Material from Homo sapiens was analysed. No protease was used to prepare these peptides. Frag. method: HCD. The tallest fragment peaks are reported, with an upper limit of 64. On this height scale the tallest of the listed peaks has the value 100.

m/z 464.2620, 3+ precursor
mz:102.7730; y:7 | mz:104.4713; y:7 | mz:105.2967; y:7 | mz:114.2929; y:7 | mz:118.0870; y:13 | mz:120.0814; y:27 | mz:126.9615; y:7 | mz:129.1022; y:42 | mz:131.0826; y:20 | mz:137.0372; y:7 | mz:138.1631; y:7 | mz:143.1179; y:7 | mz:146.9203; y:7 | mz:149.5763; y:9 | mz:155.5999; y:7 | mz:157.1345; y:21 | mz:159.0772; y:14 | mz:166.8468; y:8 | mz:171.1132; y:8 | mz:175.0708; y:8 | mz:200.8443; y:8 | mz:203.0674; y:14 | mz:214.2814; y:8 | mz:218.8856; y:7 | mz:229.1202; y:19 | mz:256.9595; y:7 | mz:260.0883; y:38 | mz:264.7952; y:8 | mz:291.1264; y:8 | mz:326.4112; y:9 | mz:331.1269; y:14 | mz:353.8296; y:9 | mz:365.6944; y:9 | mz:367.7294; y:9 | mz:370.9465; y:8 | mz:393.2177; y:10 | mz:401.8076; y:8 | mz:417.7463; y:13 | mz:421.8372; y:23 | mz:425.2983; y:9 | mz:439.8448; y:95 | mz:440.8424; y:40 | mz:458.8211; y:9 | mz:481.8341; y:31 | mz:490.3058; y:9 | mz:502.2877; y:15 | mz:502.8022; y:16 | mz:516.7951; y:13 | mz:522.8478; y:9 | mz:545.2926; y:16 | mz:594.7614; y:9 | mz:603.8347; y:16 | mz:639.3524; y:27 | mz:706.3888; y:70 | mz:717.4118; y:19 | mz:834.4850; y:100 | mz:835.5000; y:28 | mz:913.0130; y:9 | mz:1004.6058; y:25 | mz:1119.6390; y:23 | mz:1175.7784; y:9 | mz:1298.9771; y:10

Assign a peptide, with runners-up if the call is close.
IASDGLKGRVFEV
Est. probability: 99%
Other possibilities: n/a

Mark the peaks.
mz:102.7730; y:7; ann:? | mz:104.4713; y:7; ann:? | mz:105.2967; y:7; ann:? | mz:114.2929; y:7; ann:? | mz:118.0870; y:13; ann:y1 | mz:120.0814; y:27; ann:Imm-F | mz:126.9615; y:7; ann:? | mz:129.1022; y:42; ann:? | mz:131.0826; y:20; ann:? | mz:137.0372; y:7; ann:? | mz:138.1631; y:7; ann:? | mz:143.1179; y:7; ann:? | mz:146.9203; y:7; ann:? | mz:149.5763; y:9; ann:? | mz:155.5999; y:7; ann:? | mz:157.1345; y:21; ann:a2 | mz:159.0772; y:14; ann:? | mz:166.8468; y:8; ann:? | mz:171.1132; y:8; ann:? | mz:175.0708; y:8; ann:? | mz:200.8443; y:8; ann:? | mz:203.0674; y:14; ann:? | mz:214.2814; y:8; ann:? | mz:218.8856; y:7; ann:? | mz:229.1202; y:19; ann:y2-H2O | mz:256.9595; y:7; ann:? | mz:260.0883; y:38; ann:internal-SDG | mz:264.7952; y:8; ann:? | mz:291.1264; y:8; ann:? | mz:326.4112; y:9; ann:? | mz:331.1269; y:14; ann:internal-ASDG | mz:353.8296; y:9; ann:? | mz:365.6944; y:9; ann:? | mz:367.7294; y:9; ann:? | mz:370.9465; y:8; ann:? | mz:393.2177; y:10; ann:? | mz:401.8076; y:8; ann:? | mz:417.7463; y:13; ann:y7++ | mz:421.8372; y:23; ann:? | mz:425.2983; y:9; ann:? | mz:439.8448; y:95; ann:? | mz:440.8424; y:40; ann:? | mz:458.8211; y:9; ann:? | mz:481.8341; y:31; ann:? | mz:490.3058; y:9; ann:? | mz:502.2877; y:15; ann:? | mz:502.8022; y:16; ann:y9++ | mz:516.7951; y:13; ann:? | mz:522.8478; y:9; ann:? | mz:545.2926; y:16; ann:? | mz:594.7614; y:9; ann:? | mz:603.8347; y:16; ann:y11++ | mz:639.3524; y:27; ann:y12++ | mz:706.3888; y:70; ann:y6 | mz:717.4118; y:19; ann:? | mz:834.4850; y:100; ann:y7 | mz:835.5000; y:28; ann:? | mz:913.0130; y:9; ann:? | mz:1004.6058; y:25; ann:y9 | mz:1119.6390; y:23; ann:y10 | mz:1175.7784; y:9; ann:? | mz:1298.9771; y:10; ann:?

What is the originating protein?
Small ribosomal subunit protein eS1 (RPS3A, P61247), residues 57 to 69.

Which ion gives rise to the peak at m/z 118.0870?
m/z 118.0870 is labelled y1, which refers to the last residue (V), charge 1+.

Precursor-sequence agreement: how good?
The calculated m/z is 464.2611, so the error is +1.8 ppm.